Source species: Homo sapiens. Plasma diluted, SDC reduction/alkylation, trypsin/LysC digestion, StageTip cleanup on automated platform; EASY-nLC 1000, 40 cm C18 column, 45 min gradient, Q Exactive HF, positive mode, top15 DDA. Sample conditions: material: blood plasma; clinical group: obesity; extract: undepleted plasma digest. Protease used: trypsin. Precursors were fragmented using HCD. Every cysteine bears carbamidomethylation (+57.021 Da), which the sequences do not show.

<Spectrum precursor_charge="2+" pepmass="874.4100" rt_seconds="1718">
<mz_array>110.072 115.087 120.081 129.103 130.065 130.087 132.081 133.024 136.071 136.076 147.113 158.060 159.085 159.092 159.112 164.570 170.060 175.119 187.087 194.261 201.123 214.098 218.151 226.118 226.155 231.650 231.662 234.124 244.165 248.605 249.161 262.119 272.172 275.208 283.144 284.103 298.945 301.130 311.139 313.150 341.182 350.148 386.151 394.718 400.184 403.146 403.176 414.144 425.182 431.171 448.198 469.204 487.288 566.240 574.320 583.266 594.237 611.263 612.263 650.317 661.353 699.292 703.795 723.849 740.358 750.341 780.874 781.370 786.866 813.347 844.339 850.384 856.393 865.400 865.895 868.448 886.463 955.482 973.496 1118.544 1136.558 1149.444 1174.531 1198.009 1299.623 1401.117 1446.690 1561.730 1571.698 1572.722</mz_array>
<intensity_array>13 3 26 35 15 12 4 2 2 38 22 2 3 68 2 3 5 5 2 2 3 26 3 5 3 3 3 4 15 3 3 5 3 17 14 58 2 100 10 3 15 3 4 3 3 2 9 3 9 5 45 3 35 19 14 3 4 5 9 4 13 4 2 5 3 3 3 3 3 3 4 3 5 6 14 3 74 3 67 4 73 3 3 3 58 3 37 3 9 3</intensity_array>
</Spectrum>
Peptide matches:
1) WNFYYSPQSSPDKK at M+1 (confidence 90%)
Modifications: none
Bonds covered: 11 of 13
Taxon: Homo sapiens
Order not shown by the fragments: P7-Q8, P11-D12
Fragment assignments:
ion	m/z
y1	147.113
y2	275.208
y4	487.288
y5	574.320
y6	661.353
y8	886.463
y9	973.496
y10	1136.558
y11	1299.623
y11++	650.317
y12	1446.690
y12++	723.849
y13++	780.874
b2	301.130
b3	448.198
b4	611.263
y1-H2O	129.103
y1-NH3	130.087
y8-H2O	868.448
y9-H2O	955.482
y10-H2O	1118.544
b2-NH3	284.103
b3-NH3	431.171
b4-NH3	594.237
b6-NH3	844.339
a4	583.266
precursor-NH3++	865.400
PQ internal	226.118
NF-CO internal	234.124
NF internal	262.119
FY-CO internal	283.144
FY internal	311.139
SPQ internal	313.150
PDK internal	341.182
SPQS internal	400.184
NFY internal	425.182
PQSSPD internal	612.263
imm(F)	120.081
imm(Y)	136.076
imm(W)	159.092
y13++ isotope	781.370
precursor-NH3++ isotope	865.895